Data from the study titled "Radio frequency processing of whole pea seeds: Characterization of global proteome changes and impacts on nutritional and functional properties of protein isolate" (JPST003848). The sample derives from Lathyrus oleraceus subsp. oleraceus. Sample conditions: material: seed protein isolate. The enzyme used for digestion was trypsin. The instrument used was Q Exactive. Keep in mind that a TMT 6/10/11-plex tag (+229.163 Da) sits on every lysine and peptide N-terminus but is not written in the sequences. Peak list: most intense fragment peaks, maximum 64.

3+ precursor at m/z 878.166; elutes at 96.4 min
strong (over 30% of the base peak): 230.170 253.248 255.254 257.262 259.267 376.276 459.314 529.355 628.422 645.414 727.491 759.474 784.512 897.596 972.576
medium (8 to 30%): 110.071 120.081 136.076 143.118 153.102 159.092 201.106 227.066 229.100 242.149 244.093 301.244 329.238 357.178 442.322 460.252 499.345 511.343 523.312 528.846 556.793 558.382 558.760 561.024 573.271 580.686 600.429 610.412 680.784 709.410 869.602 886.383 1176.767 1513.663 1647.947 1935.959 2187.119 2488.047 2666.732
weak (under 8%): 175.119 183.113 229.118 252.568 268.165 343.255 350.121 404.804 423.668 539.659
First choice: VLSVVGLLQDEVDPMVSVM(+15.99)K
Confidence in the match: confident, 99%
Lower-ranked matches: nothing close
Formula: C111[13C]8H204N24[15N]2O35S2; Theoretical neutral mass: 2631.4633 Da; Bond coverage: 10 of 19; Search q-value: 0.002; Observed mass: 2631.476 Da
Peak annotations: 784.51: b6 | 628.42: b4 | 727.49: b5 | 230.17: cleaved tag | 897.60: b7 | 645.41: y4-CH4SO | 376.28: y1 | 529.36: b3 | 972.58: y7-CH4SO | 459.31: y2-CH4SO | 329.24: b1 | 442.32: b2 | 523.31: y2 | 301.24: a1 | 558.38: y3-CH4SO | 709.41: y4 | 610.41: b4-H2O | 511.34: b3-H2O | 869.60: a7 | 600.43: a4 | 357.18: internal LQD